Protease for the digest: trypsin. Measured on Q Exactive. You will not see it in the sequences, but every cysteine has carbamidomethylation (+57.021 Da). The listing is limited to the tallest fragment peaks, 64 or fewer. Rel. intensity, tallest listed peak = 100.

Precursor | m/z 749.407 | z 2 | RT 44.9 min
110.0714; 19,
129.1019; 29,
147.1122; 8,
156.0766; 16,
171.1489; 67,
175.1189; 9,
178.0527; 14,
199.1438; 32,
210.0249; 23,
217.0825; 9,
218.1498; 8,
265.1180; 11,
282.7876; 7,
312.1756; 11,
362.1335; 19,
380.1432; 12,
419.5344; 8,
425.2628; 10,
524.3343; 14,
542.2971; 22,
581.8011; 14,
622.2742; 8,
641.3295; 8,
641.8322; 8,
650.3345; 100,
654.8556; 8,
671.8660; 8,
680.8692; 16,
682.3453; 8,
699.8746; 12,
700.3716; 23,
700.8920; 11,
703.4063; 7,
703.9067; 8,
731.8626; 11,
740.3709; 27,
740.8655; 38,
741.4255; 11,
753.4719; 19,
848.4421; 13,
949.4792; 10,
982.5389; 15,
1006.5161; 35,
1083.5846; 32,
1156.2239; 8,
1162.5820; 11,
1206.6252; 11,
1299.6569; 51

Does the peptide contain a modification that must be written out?
No modification to report.

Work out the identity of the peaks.
156.0766  y1
312.1756  y2
425.2628  y3
524.3343  y4
753.4719  y6
982.5389  y8
1083.5846  y9
542.2971  y9 2+
1299.6569  y11
650.3345  y11 2+
699.8746  y12 2+
199.1438  b2
671.8660  b12 2+
641.3295  y11-H2O 2+
641.8322  y11-NH3 2+
171.1489  a2
217.0825  SE internal
110.0714  immonium H

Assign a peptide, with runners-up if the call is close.
VVSETNDTKVLRH, 0.99

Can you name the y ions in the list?
y1, y2, y3, y4, y6, y8, y9, y11 and y12.

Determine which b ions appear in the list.
b2 and b12.